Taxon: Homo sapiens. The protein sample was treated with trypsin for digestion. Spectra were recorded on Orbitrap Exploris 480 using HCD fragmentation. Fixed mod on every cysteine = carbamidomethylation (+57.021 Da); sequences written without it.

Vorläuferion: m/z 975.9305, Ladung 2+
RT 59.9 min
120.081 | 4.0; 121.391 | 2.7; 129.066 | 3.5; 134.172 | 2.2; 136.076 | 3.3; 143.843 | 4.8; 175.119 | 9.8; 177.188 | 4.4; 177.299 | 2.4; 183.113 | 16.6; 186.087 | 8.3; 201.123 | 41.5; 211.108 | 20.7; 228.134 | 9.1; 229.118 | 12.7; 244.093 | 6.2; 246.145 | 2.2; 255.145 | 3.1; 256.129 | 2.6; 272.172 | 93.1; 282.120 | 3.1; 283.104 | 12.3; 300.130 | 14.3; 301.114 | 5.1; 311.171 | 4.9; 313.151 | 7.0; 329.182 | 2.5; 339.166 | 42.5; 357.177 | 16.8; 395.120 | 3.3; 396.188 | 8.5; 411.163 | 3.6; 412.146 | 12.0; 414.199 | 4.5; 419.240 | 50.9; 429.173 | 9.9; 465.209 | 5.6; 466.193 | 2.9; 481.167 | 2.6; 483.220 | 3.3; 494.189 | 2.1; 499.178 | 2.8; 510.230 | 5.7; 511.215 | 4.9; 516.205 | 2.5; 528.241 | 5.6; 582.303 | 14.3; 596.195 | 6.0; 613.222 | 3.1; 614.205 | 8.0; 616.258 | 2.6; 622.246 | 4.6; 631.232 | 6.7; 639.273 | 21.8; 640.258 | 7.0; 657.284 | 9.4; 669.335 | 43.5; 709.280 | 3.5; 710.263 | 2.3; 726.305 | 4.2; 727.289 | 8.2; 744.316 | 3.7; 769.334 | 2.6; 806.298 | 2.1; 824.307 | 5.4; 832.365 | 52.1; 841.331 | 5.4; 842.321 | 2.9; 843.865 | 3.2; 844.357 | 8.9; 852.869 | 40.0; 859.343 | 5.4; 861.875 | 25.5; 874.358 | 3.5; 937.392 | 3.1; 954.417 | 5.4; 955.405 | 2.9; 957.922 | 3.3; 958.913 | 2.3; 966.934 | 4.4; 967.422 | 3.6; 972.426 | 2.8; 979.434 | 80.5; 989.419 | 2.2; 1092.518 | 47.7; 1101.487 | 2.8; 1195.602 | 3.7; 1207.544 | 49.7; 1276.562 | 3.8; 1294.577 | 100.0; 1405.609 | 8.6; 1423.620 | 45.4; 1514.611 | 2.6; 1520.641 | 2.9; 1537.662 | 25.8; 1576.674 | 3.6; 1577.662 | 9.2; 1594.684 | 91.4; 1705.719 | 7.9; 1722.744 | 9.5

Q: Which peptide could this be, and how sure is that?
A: EVQGNESDLFM[Dioxidation]SYFPR
Match probability: 0.90
Not ruled out: none in contention

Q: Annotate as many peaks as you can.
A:
mz,ion
175.119,y1+
272.172,y2+
419.240,y3+
582.303,y4+
669.335,y5+
832.365,y6+
979.434,y7+
1092.518,y8+
1207.544,y9+
1294.577,y10+
1423.620,y11+
1537.662,y12+
769.334,y12++
1594.684,y13+
1722.744,y14+
861.875,y14++
229.118,b2+
357.177,b3+
414.199,b4+
528.241,b5+
657.284,b6+
744.316,b7+
859.343,b8+
972.426,b9+
255.145,y2-NH3+
1276.562,y10-H2O+
1405.609,y11-H2O+
1520.641,y12-NH3+
1576.674,y13-H2O+
1577.662,y13-NH3+
1705.719,y14-NH3+
852.869,y14-H2O++
211.108,b2-H2O+
339.166,b3-H2O+
396.188,b4-H2O+
510.230,b5-H2O+
511.215,b5-NH3+
639.273,b6-H2O+
640.258,b6-NH3+
726.305,b7-H2O+
727.289,b7-NH3+
841.331,b8-H2O+
842.321,b8-NH3+
954.417,b9-H2O+
955.405,b9-NH3+
1101.487,b10-H2O+
1514.611,b13-H2O+
201.123,a2+
329.182,a3+
967.422,prec-NH3++
186.087,QG internal
228.134,VQ internal
244.093,NE internal
283.104,GNE-H2O internal
300.130,QGN internal
301.114,GNE internal
429.173,QGNE internal
120.081,imm F
136.076,imm Y

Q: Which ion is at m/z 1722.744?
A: m/z 1722.744 is identified as y14+, representing the last 14 residues (QGNESDLFMSYFPR), charge 1+.